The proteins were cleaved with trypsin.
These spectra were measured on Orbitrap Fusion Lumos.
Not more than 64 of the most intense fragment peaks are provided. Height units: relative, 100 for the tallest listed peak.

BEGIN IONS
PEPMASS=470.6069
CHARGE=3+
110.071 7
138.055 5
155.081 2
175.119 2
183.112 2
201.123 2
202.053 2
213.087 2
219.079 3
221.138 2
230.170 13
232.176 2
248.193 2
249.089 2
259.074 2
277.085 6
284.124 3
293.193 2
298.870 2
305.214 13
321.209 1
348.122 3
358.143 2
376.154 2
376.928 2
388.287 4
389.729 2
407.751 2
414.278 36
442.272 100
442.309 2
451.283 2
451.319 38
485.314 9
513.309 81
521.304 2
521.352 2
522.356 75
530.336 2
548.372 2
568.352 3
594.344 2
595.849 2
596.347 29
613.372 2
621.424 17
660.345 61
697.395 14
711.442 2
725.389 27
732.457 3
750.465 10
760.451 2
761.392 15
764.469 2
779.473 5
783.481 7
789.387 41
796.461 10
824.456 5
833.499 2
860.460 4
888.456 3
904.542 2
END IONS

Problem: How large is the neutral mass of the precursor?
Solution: From (m/z − 1.00728) × 3 we get 1408.799 Da.

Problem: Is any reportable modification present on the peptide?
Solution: Yes. Modification(s): a TMTpro tag on the N-terminus, oxidation on M3 and a TMTpro tag on K7.

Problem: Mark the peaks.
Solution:
ion	m/z
y1 +K(+304.21)	451.319
y2 +A	522.356
y3 +V	621.424
y4 +E	750.465
b1 +(+304.21)-H	442.272
b2 +A	513.309
b3 +M(+15.99)	660.345
b4 +E	789.387
b5 +V	888.456
y4-H2O	732.457
y5-CH4SO	833.499
y6-CH4SO	904.542
b3-CH4SO	596.347
b4-CH4SO	725.389
b5-CH4SO	824.456
a1	414.278
a2	485.314
a4	761.392
a5	860.460
int(AM(+15.99))	219.079
int(M(+15.99)E-CO)	249.089
int(M(+15.99)E-H2O)	259.074
int(M(+15.99)E)	277.085
int(AM(+15.99)E)	348.122
int(M(+15.99)EV-H2O)	358.143
int(M(+15.99)EV)	376.154
imm(H)	110.071
cleaved tag	305.214

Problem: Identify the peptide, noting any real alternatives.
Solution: (+304.21)-HAM(+15.99)EVAK(+304.21)
Match probability: 0.99

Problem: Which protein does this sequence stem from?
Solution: Nebulin (Neb, A0A571BF58), residues 6472 to 6478 (not unique: other genes encoding it, 1).